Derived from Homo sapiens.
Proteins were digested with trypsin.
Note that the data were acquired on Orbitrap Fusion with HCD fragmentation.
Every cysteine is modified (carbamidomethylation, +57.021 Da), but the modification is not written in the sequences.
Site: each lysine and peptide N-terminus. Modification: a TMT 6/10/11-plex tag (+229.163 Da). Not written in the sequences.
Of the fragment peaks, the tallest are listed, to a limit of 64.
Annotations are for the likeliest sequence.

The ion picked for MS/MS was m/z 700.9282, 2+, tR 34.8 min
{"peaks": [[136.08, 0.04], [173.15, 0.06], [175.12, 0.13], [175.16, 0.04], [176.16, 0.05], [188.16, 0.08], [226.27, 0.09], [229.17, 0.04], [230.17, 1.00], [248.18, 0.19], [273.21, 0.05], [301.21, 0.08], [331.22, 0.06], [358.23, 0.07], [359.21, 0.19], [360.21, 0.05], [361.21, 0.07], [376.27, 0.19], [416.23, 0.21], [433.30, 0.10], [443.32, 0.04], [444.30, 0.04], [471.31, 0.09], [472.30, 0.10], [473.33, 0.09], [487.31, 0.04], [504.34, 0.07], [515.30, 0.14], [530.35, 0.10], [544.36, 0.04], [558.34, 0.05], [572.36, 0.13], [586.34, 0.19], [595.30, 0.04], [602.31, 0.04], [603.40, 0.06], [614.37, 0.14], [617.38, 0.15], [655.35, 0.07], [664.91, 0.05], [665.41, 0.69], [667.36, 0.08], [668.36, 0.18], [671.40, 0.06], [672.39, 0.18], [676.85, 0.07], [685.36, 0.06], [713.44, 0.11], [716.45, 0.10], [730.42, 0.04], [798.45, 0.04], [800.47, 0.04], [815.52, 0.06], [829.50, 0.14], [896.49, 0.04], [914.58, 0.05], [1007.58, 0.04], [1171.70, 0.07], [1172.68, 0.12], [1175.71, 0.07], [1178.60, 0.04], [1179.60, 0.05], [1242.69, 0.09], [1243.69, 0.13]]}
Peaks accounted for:
  230.17 whole tag
  376.27 y1
  829.50 y5
  572.36 b4
  471.31 b3
  301.21 b1
  504.34 y2
  358.23 b2
  603.40 y3
  273.21 a1
  1007.58 b8-18
  487.31 y2-17
  798.45 b6
  443.32 a3
Call: AGLTPEVQK
How sure: very likely, 90%
PTMs: only the fixed ones
Molecular formula: C57[13C]8H111N13[15N]2O18
Mass error: -1.6 ppm
Bond coverage: 7 of 8
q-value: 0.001
Species: Homo sapiens
Precursor neutral mass: 1399.842 Da